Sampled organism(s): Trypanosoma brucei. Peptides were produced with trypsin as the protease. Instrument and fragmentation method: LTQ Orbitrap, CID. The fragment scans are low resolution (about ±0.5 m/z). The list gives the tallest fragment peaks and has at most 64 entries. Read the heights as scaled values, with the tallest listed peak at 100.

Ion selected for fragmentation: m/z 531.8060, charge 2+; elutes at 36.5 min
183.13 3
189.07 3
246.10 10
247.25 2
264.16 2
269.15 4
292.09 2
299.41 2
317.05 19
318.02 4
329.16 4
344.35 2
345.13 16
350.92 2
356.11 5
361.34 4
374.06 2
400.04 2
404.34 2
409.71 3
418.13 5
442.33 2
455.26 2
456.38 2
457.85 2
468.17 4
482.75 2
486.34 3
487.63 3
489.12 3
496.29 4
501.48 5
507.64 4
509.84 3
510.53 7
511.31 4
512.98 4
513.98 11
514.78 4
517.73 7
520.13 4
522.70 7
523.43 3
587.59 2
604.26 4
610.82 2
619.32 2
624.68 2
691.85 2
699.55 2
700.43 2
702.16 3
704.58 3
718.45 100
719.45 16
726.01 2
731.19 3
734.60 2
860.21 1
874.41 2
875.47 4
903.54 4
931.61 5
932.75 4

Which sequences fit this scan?
MGGVPLFTLK, high, 99%

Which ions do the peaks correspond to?
189.07 [b2], 246.10 [b3], 317.05 [a4], 345.13 [b4], 361.34 [y3], 718.45 [y6], 719.45 [y6 13C], 931.61 [y9], 932.75 [y9 13C]

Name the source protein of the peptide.
Uncharacterized protein (Tb11.01.4370, Q382S8), residues 184 to 193.

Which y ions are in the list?
y3, y6 and y9.

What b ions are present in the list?
b2, b3 and b4.